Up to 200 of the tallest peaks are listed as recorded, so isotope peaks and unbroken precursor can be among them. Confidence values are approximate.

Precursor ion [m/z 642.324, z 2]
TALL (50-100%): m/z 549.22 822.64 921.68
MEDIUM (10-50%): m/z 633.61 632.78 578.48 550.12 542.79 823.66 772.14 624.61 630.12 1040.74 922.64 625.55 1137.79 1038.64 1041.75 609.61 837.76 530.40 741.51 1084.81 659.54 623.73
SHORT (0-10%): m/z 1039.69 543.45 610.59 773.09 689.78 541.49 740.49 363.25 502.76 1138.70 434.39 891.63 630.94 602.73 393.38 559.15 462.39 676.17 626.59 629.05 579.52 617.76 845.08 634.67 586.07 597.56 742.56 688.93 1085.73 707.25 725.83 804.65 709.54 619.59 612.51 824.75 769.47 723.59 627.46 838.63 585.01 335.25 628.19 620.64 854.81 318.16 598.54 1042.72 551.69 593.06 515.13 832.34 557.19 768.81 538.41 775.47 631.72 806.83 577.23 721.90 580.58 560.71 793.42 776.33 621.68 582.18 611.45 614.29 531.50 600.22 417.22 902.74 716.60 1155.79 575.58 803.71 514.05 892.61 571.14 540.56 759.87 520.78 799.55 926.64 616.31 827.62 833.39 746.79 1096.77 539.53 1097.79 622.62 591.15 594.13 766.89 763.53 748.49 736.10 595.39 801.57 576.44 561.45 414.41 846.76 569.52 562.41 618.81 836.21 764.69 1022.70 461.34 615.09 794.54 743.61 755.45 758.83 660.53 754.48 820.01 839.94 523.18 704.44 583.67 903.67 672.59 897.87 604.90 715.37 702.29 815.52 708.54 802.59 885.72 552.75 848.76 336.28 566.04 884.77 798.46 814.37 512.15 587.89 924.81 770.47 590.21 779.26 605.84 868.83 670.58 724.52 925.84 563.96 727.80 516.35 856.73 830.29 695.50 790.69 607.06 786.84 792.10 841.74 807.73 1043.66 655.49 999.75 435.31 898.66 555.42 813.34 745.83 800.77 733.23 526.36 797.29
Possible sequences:
* GAAYVYEHFVK - very strong, 99%
PTMs: none | Calculated monoisotopic mass: 1282.6346 Da | Intensity explained: 28% | Bonds covered: 8 of 10 | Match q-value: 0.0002 | Protein: HVA22-like protein (SELMODRAFT_405070, D8QYA9) | Protein's organism: Selaginella moellendorffii | Neutral mass: 1282.633 Da | Order taken from the database: G1-A2, V10-K11
Fragment assignments:
  530.40 y(4)
  659.54 y(5) +E
  822.64 y(6) +Y
  921.68 y(7) +V
  1084.81 y(8) +Y
  542.79 y(8)^2
  1155.79 y(9) +A
  578.48 y(9)^2
  363.25 b(4)
  462.39 b(5) +V
  754.48 b(7) +YE
  891.63 b(8) +H
  1038.64 b(9) +F
  1137.79 b(10) or y(9)-H2O
  633.61 parent-H2O^2
  531.50 y(4) M+1
  660.53 y(5) M+1
  823.66 y(6) M+1
  892.61 b(8) M+1
  922.64 y(7) M+1
  1039.69 b(9) M+1
  1085.73 y(8) M+1

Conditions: The sample material stems from Selaginella moellendorffii. Sample details: run type: fraction series; material: green tissue; extract: native protein extract, size exclusion chromatography; fraction: SEC fraction 05. Peptides were produced with trypsin as the protease. Instrument: Orbitrap Fusion Lumos. Fragment tolerance: 0.5 m/z.